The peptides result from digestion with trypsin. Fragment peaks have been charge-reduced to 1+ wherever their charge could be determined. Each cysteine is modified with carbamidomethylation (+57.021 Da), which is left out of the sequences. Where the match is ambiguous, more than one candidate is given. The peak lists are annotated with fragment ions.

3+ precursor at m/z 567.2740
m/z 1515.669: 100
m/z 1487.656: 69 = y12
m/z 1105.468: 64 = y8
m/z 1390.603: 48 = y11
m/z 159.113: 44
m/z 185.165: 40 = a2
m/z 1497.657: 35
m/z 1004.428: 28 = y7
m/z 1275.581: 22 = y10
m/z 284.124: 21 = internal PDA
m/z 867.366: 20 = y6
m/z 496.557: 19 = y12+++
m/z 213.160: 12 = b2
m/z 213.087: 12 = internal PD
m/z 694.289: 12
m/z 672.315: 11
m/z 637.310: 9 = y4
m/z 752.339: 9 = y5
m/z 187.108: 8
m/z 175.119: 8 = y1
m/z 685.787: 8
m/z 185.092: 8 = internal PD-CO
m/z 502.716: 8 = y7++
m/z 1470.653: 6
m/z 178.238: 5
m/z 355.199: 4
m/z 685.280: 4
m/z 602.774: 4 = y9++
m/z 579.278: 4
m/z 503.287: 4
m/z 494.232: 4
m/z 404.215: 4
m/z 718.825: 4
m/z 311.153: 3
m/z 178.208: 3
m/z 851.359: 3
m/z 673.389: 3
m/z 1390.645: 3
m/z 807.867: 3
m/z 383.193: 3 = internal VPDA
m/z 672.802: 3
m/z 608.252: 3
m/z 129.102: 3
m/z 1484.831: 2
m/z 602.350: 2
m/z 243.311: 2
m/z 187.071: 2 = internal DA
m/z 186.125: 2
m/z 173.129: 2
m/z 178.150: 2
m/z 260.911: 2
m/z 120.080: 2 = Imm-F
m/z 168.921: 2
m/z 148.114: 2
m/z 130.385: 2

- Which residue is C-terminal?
  R, arginine.

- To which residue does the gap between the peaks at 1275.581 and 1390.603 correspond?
  The gap is 115.022, which matches aspartate (D), residue mass 115.027.

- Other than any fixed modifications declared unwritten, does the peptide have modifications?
  The answer is no.

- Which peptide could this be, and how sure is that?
  LVPDAVTHDDFWER
Confidence in the match: 0.99
Alternative assignments: n/a